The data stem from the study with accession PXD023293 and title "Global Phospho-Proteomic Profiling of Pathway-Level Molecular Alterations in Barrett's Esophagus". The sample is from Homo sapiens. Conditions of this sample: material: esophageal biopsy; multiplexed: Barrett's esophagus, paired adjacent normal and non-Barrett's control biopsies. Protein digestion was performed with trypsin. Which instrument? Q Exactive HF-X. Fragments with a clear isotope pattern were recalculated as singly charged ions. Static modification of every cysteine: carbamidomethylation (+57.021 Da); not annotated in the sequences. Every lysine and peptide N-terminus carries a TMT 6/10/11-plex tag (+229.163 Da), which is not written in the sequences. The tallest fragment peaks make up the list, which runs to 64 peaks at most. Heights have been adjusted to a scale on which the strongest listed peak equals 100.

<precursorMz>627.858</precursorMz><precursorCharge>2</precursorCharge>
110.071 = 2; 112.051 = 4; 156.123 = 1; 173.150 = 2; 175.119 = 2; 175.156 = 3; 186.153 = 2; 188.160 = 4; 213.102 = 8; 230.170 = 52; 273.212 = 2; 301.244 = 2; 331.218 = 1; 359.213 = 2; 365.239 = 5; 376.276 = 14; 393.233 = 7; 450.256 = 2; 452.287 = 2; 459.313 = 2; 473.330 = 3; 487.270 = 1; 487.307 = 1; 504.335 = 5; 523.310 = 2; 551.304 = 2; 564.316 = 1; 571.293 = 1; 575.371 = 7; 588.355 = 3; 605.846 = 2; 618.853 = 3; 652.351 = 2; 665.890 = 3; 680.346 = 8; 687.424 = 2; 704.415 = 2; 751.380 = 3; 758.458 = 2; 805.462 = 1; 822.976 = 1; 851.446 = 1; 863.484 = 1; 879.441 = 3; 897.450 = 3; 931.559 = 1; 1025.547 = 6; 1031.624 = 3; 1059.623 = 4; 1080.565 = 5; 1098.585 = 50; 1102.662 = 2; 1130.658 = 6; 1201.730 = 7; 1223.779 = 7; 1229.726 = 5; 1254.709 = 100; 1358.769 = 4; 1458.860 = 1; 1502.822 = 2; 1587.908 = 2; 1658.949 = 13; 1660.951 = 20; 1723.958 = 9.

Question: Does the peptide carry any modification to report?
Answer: None to report.

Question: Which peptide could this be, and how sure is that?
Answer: YGTEAQK (prob. 99%)

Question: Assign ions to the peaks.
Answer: 1254.709 precursor, 230.170 intact tag, 376.276 y1, 680.346 b4, 393.233 b1, 575.371 y3, 365.239 a1, 504.335 y2, 879.441 b6, 751.380 b5, 618.853 precursor-H2O²⁺, 450.256 b2, 704.415 y4, 652.351 a4, 551.304 b3, 523.310 a3, 487.307 y2-NH3, 851.446 a6, 805.462 y5